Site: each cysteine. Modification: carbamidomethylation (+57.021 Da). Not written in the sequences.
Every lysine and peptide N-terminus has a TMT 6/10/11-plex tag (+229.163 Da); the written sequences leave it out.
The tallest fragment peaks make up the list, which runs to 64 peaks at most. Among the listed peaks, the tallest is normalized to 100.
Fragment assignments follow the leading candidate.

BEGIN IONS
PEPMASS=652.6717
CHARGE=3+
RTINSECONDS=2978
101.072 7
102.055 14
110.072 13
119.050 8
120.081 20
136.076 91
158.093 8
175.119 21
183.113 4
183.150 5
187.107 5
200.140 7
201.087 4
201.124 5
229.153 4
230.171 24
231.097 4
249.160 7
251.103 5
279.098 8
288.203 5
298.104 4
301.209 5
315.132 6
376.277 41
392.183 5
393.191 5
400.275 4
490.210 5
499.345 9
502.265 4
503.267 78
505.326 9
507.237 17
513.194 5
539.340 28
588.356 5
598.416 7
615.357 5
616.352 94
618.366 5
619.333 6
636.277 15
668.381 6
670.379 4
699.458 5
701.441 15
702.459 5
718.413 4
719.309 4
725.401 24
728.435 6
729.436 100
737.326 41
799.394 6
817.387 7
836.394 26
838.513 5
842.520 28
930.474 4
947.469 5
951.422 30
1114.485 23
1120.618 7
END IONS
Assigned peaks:
* 175.12 = y1
* 393.19 = y3
* 507.24 = y4
* 636.28 = y5
* 737.33 = y6
* 836.39 = y7
* 951.42 = y8
* 1114.49 = y9
* 301.21 = b1
* 503.27 = b3
* 616.35 = b4
* 729.44 = b5
* 842.52 = b6
* 1120.62 = b8
* 158.09 = y1-NH3
* 490.21 = y4-NH3
* 719.31 = y6-H2O
* 588.36 = a4
* 701.44 = a5
* 183.11 = VT-H2O internal
* 201.12 = VT internal
* 231.10 = TE internal
* 251.10 = YD-CO internal
* 279.10 = YD internal
* 392.18 = LYD internal
* 102.06 = immonium E
* 136.08 = immonium Y
* 230.17 = whole tag
Possible identities:
#1 ASDLLLYDVTENSMR - high
Modified residues: only the fixed ones | Elemental formula: C81[13C]4H139N20[15N]O29S | Theoretical neutral mass: 1954.9873 Da | Mass error: +3.1 ppm | Share of listed intensity explained: 70% | Bond coverage: 12 of 14 | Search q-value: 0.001 | Peptide ends: one end was not made by the enzyme

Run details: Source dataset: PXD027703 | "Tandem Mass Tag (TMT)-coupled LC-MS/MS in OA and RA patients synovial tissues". Sample from Homo sapiens. Conditions of this sample: run type: fraction series; material: synovial tissue; mixed groups: rheumatoid arthritis pools and osteoarthritis pools; extract: high pH reversed-phase peptide fraction. Proteins were subjected to digestion with trypsin. Fragmentation by HCD; spectra measured on Q Exactive.